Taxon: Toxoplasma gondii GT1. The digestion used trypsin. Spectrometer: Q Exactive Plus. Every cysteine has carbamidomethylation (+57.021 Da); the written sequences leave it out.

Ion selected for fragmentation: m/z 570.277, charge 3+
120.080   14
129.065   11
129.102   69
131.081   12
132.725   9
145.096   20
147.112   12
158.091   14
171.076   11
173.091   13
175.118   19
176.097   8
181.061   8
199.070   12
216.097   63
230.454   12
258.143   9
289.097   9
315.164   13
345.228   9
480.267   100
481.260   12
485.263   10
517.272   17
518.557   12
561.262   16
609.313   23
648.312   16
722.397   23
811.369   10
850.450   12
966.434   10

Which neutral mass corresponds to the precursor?
1707.809 Da. Working: subtract the proton mass 1.00728 from the m/z, then multiply by 3.

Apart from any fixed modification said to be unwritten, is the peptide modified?
Modifications to report: none.

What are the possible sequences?
TNVQAGCQQIEPHAR
Reliability: 99%

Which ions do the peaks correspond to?
y1 = 175.118 | y4 = 480.267 | y5 = 609.313 | y6 = 722.397 | y7 = 850.450 | b2 = 216.097 | b3 = 315.164 | y1-NH3 = 158.091 | y9-NH3++ = 561.262 | b2-NH3 = 199.070 | int AG = 129.065 | int CQ = 289.097

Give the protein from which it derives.
Carrier superfamily protein (TGGT1_248320, S7WGM8), residues 279 to 293.

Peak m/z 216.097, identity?
The peak at m/z 216.097 is b2: the first 2 residues (TN), charge 1+.